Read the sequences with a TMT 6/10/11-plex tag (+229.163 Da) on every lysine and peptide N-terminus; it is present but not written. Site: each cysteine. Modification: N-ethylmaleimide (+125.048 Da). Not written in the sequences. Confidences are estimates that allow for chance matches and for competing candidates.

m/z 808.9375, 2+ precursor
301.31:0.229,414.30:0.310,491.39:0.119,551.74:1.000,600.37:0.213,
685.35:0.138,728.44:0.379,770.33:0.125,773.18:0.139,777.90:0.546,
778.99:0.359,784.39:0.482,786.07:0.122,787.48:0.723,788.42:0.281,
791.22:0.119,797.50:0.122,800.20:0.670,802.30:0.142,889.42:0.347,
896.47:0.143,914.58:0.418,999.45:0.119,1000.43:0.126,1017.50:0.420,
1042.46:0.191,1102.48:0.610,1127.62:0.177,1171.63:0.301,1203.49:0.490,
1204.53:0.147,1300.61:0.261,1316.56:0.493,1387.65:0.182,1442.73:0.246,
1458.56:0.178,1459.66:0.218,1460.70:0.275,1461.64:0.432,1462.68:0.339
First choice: ALWQSVQEEAAR
Assignment confidence: 0.99
Modifications: only the fixed ones | Precursor error: +5.2 ppm | Bonds covered: 10 of 11 | Protein match: 4-hydroxyphenylpyruvate dioxygenase-like protein (Hpdl, Q8K248) | Precursor neutral mass: 1615.860 Da | Stretches of unproven order: none
Ions assigned: 802.30 -> y7+ | 889.42 -> y8+ | 1017.50 -> y9+ | 1203.49 -> y10+ | 1316.56 -> y11+ | 301.31 -> b1+ | 414.30 -> b2+ | 600.37 -> b3+ | 728.44 -> b4+ | 914.58 -> b6+ | 1042.46 -> b7+ | 1171.63 -> b8+ | 1300.61 -> b9+ | 1442.73 -> b11+ | 685.35 -> y6-H2O+ | 999.45 -> y9-H2O+ | 1000.43 -> y9-NH3+ | 797.50 -> b5-H2O+ | 896.47 -> b6-H2O+ | 787.48 -> a5+ | 800.20 -> precursor-H2O++ | 1204.53 -> y10+ iso1

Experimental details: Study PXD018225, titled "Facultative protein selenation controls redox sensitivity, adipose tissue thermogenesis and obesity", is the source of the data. Sampled organism(s): Mus musculus. enzyme=trypsin. Mass spectrometer LTQ Orbitrap Velos, fragmentation CID. Low-resolution MS/MS; allow 0.5 m/z on fragment masses.